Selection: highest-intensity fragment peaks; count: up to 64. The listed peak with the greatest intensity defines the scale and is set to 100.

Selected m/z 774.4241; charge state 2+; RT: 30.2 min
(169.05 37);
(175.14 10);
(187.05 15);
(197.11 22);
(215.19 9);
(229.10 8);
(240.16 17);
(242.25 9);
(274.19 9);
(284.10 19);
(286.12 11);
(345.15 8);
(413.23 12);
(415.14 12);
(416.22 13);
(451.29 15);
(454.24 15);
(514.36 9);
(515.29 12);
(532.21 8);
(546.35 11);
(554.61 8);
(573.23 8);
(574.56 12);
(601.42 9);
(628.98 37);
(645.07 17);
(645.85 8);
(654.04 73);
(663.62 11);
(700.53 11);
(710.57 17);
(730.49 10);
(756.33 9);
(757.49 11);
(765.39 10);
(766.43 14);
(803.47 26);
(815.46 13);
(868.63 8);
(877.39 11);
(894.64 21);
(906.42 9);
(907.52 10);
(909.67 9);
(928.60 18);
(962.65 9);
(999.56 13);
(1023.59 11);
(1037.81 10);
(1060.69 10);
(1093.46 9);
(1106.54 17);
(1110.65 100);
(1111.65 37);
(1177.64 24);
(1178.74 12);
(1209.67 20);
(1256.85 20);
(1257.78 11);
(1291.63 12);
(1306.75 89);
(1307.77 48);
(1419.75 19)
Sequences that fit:
1) KIPVSEQTVDLYR: very strong, 99%
Chemical formula: C69H114N18O22 | Precursor mass error: -1.2 ppm | Explained intensity: 42% | Observed mass: 1546.834 Da
Interpreted peaks: 175.14: y1 | 242.25: b2 | 451.29: y3 | 654.04: y11^2 | 710.57: y12^2 | 766.43: y6 | 894.64: y7 | 1023.59: y8 | 1110.65: y9 | 1111.65: y9 13C | 1209.67: y10 | 1306.75: y11 | 1307.77: y11 13C | 1419.75: y12

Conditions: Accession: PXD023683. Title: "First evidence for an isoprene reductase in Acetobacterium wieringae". Sample details: organism: enrichment culture (Acetobacterium wieringae and Comamonas sp.); material: cells; medium: H2/bicarbonate minimal medium; treatment: no isoprene; time: 10 days. The peptides result from digestion with trypsin. The measurements used Orbitrap Fusion Lumos as the mass spectrometer and HCD for fragmentation. MS2 resolution: low (0.5 m/z tolerance).